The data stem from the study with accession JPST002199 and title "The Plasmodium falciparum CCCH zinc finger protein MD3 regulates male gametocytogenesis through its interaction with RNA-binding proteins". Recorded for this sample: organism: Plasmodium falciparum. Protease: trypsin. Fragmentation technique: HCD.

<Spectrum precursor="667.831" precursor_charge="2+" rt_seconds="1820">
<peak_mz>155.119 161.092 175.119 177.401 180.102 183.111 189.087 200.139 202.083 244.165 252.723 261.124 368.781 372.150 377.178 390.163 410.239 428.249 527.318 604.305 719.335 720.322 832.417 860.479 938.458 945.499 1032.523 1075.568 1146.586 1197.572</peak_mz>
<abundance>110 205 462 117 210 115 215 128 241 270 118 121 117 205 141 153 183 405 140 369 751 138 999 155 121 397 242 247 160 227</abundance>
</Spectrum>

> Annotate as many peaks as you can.
  175.119 y1 +R
  377.178 y3 +SD
  604.305 y5 +NL
  719.335 y6 +D
  832.417 y7 +L
  945.499 y8 +L
  1032.523 y9 +S
  1146.586 y10 +N
  189.087 b2 +TS
  390.163 b4 +NS
  372.150 b4-18
  161.092 a2
  202.083 internal-SN
  428.249 internal-NSLL

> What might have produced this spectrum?
TSNSLLDNLSDR [99%]